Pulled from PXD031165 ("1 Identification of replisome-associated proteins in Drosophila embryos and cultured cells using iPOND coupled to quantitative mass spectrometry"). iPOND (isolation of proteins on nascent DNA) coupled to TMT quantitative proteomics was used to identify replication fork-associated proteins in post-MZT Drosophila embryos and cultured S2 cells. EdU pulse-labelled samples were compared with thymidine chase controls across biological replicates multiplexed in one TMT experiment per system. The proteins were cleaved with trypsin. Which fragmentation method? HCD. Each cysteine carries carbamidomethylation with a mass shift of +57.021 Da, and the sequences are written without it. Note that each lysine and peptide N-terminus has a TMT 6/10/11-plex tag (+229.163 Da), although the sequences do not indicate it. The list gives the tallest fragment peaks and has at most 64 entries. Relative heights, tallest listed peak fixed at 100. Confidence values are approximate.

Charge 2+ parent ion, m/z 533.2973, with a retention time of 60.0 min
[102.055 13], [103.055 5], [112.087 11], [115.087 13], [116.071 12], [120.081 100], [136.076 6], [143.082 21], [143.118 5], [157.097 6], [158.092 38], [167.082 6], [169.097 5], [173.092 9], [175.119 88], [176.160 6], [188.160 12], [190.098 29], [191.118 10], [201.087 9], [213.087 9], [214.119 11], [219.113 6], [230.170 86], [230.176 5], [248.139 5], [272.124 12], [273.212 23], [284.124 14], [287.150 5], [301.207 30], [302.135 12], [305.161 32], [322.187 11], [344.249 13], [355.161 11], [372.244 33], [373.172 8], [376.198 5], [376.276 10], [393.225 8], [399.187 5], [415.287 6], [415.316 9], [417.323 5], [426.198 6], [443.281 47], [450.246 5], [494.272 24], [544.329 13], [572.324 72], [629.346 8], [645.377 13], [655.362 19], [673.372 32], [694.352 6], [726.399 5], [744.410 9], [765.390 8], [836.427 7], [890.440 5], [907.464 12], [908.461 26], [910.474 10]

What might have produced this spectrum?
AAAETAFR
Confidence in the match: 0.99
Other candidates: none in contention

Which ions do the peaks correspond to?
[(102.055, "Imm-E"), (112.087, "Imm-R-NH3"), (115.087, "internal AA-CO"), (120.081, "Imm-F"), (143.082, "internal AA"), (158.092, "y1-NH3"), (173.092, "internal TA"), (175.119, "y1"), (191.118, "internal AF-CO"), (201.087, "internal AE"), (219.113, "internal AF"), (230.170, "intact tag"), (272.124, "internal AAE"), (273.212, "a1"), (284.124, "internal AET-H2O"), (301.207, "b1"), (302.135, "internal AET"), (305.161, "y2-NH3"), (322.187, "y2"), (344.249, "a2"), (372.244, "b2"), (373.172, "internal AAET"), (376.198, "y3-NH3"), (393.225, "y3"), (415.287, "a3"), (443.281, "b3"), (494.272, "y4"), (544.329, "a4"), (572.324, "b4"), (645.377, "a5"), (655.362, "b5-H2O"), (673.372, "b5"), (694.352, "y6"), (726.399, "b6-H2O"), (744.410, "b6"), (765.390, "y7")]

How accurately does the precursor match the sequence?
The mass error is -1.6 ppm, as the calculated m/z is 533.2982.

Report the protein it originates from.
26S proteasome non-ATPase regulatory subunit 6 (Rpn7, Q9V3G7), residues 118 to 125.